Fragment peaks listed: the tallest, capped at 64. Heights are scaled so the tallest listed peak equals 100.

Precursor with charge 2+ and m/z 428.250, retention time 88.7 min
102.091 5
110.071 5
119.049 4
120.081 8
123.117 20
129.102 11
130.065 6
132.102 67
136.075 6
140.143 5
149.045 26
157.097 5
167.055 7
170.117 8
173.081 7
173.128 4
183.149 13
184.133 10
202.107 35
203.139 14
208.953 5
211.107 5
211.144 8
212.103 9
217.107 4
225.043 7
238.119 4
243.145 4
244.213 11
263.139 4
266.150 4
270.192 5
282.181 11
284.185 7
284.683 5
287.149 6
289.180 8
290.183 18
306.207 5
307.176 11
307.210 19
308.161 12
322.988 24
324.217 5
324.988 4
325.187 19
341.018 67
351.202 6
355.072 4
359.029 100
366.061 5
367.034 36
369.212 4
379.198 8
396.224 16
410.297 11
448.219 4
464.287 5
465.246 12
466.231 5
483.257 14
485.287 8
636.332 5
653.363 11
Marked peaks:
| m/z | ion |
|---|---|
| 132.102 | y1 |
| 203.139 | y2 |
| 212.103 | b2 |
| 325.187 | b3 |
| 396.224 | b4 |
| 483.257 | b5 |
| 653.363 | b7 |
| 307.176 | b3-H2O |
| 308.161 | b3-NH3 |
| 379.198 | b4-NH3 |
| 465.246 | b5-H2O |
| 466.231 | b5-NH3 |
| 636.332 | b7-NH3 |
| 282.181 | internal PIA |
| 369.212 | internal PIAS |
Best candidate: NPIASLGAL, very strong
Mods: none
Molecular formula: C38H66N10O12
Calculated monoisotopic mass: 854.4862 Da
Bond coverage: 6 of 8
Protein match: CUGBP Elav-like family member 1 (CELF1, Q92879)
Location: 310-318
Species: Homo sapiens
Precursor neutral mass: 854.485 Da

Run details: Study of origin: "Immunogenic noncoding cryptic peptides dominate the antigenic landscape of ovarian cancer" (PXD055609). The sample was taken from Homo sapiens. Sample details: clinical group: metastatic ovarian cancer; extract: HLA class I immunopeptidome. The workflow contained no protease digestion step. Note that the data were acquired on Orbitrap Eclipse with HCD fragmentation.